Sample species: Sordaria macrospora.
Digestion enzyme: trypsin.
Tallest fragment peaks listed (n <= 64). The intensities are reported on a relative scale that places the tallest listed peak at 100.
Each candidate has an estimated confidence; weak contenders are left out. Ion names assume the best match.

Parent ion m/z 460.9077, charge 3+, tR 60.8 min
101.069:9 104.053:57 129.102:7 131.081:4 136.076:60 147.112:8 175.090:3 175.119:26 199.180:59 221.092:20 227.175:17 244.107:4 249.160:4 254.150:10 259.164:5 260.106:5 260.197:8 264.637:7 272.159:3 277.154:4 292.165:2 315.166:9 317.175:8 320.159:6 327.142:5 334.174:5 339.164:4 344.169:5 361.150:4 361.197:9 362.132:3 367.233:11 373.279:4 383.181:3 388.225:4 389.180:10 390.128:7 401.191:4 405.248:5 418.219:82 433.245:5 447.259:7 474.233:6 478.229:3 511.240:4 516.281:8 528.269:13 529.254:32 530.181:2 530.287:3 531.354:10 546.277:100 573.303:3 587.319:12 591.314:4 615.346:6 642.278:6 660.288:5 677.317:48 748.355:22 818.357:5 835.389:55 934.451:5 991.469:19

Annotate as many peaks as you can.
104.053 (imm M) | 136.076 (imm Y) | 175.119 (y1) | 199.180 (a2) | 221.092 (internal YG) | 227.175 (b2) | 244.107 (internal GW) | 249.160 (internal IY-CO) | 260.106 (internal MQ) | 277.154 (internal IY) | 315.166 (internal GVSA) | 320.159 (internal YGV) | 334.174 (internal IYG) | 339.164 (y5 2+) | 344.169 (y2-NH3) | 361.197 (y2) | 401.191 (y3-NH3) | 418.219 (y3) | 433.245 (internal IYGV) | 447.259 (b4) | 528.269 (y4-H2O) | 529.254 (y4-NH3) | 546.277 (y4) | 615.346 (b6-H2O) | 660.288 (y5-NH3) | 677.317 (y5) | 748.355 (y6) | 818.357 (y7-NH3) | 835.389 (y7) | 934.451 (y8) | 991.469 (y9)

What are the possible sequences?
* LIYGVSAMQGWR (near certain)

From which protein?
Protein phosphatase 2C homolog 2 (SMACR_06516, A0A8S8ZGC1), residues 22 to 33.